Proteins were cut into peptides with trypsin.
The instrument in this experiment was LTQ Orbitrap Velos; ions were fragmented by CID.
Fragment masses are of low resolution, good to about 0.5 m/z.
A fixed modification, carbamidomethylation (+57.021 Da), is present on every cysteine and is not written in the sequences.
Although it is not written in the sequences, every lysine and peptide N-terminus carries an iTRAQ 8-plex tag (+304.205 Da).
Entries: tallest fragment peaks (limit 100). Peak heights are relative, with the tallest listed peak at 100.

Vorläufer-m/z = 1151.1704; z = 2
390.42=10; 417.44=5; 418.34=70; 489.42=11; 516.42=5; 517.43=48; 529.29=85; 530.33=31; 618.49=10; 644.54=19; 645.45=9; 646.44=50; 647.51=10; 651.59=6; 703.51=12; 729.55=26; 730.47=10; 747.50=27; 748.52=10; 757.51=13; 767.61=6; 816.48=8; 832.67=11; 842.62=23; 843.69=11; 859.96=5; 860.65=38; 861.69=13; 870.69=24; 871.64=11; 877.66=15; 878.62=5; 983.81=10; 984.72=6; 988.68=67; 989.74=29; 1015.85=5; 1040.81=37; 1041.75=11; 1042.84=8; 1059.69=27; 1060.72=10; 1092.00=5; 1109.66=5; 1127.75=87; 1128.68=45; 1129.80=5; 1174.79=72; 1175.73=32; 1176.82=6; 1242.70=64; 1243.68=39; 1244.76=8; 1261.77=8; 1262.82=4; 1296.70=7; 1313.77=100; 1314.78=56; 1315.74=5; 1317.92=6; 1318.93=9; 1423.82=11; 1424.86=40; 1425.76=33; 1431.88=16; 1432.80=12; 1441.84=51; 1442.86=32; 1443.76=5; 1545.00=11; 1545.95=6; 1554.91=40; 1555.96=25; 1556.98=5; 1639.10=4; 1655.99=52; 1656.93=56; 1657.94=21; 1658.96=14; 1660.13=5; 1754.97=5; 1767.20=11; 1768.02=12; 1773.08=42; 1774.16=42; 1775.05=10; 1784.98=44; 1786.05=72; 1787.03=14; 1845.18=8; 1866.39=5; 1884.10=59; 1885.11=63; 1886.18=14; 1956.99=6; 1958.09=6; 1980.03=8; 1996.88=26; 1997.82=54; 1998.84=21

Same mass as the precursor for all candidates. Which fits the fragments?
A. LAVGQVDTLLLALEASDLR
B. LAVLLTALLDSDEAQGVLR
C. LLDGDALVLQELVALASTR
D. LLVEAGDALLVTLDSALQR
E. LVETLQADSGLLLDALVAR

Pick E, LVETLQADSGLLLDALVAR. Matching the b and y ions to the spectrum gives 6 for A, 5 for B, 7 for C, 4 for D and 29 for E.

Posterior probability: 99%
Labelled peaks:
529.29 y(5)+
644.54 y(6)+
757.51 y(7)+
870.69 y(8)+
983.81 y(9)+
1040.81 y(10)+
1127.75 y(11)+
1242.70 y(12)+
1313.77 y(13)+
1441.84 y(14)+
1554.91 y(15)+
1655.99 y(16)+
1784.98 y(17)+
1884.10 y(18)+
418.34 b(1)+
517.43 b(2)+
646.44 b(3)+
747.50 b(4)+
860.65 b(5)+
988.68 b(6)+
1059.69 b(7)+
1174.79 b(8)+
1261.77 b(9)+
1431.88 b(11)+
1545.00 b(12)+
1773.08 b(14)+
1109.66 y(11)-H2O+
1296.70 y(13)-NH3+
1423.82 y(14)-H2O+
1639.10 y(16)-NH3+
729.55 b(4)-H2O+
842.62 b(5)-H2O+
1754.97 b(14)-H2O+
390.42 a(1)+
489.42 a(2)+
618.49 a(3)+
832.67 a(5)+
530.33 y(5)+ iso1
645.45 y(6)+ iso1
647.51 b(3)+ iso1
730.47 b(4)-H2O+ iso1
748.52 b(4)+ iso1
843.69 b(5)-H2O+ iso1
861.69 b(5)+ iso1
871.64 y(8)+ iso1
984.72 y(9)+ iso1
989.74 b(6)+ iso1
1060.72 b(7)+ iso1
1128.68 y(11)+ iso1
1175.73 b(8)+ iso1
1243.68 y(12)+ iso1
1262.82 b(9)+ iso1
1314.78 y(13)+ iso1
1432.80 b(11)+ iso1
1442.86 y(14)+ iso1
1545.95 b(12)+ iso1
1555.96 y(15)+ iso1
1656.93 y(16)+ iso1
1774.16 b(14)+ iso1
1885.11 y(18)+ iso1